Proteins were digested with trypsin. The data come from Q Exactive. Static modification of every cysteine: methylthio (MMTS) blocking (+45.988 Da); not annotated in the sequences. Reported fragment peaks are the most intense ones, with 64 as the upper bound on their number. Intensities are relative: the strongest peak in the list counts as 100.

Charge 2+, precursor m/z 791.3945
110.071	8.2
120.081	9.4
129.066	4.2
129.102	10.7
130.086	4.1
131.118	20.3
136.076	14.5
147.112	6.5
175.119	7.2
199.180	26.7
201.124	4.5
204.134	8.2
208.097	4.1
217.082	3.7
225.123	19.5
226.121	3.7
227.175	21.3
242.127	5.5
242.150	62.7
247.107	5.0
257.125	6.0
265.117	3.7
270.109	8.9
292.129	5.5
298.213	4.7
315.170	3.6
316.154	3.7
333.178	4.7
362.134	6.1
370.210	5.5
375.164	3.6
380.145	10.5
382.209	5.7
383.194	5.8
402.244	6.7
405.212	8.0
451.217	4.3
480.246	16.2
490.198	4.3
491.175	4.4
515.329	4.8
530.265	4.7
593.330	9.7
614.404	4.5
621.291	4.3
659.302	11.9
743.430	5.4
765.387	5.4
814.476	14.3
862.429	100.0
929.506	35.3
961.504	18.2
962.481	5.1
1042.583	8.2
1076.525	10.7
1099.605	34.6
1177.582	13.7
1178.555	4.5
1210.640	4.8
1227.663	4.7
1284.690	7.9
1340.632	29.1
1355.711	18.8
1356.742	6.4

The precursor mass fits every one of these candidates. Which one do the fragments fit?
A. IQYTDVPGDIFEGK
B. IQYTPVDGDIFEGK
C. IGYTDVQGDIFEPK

Answer: A
b and y ions matched: 15 for A, 12 for B and 1 for C.

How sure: high
Fragment assignments:
120.081 imm F
129.102 y1-H2O
130.086 y1-NH3
136.076 imm Y
147.112 y1
204.134 y2
217.082 int TD
225.123 b2-NH3
242.150 b2
247.107 int YT-H2O
265.117 int YT
270.109 int PGD
292.129 int QY
315.170 y3-H2O
316.154 y3-NH3
333.178 y3
362.134 int YTD-H2O
380.145 int YTD
383.194 y7(2+)
405.212 b3
480.246 y4
530.265 int PGDIF
593.330 y5
621.291 b5
659.302 int PGDIFE
765.387 y7
862.429 y8
961.504 y9
1076.525 y10
1177.582 y11
1340.632 y12
Likely co-fragmented peptide: ILAGQGIDAEVINLR (2+), giving y1 175.119, b2 227.175, b3 298.213, y3 402.244, y4 515.329, y7 814.476, y8 929.506, y9 1042.583, y10 1099.605, y11 1227.663, y12 1284.690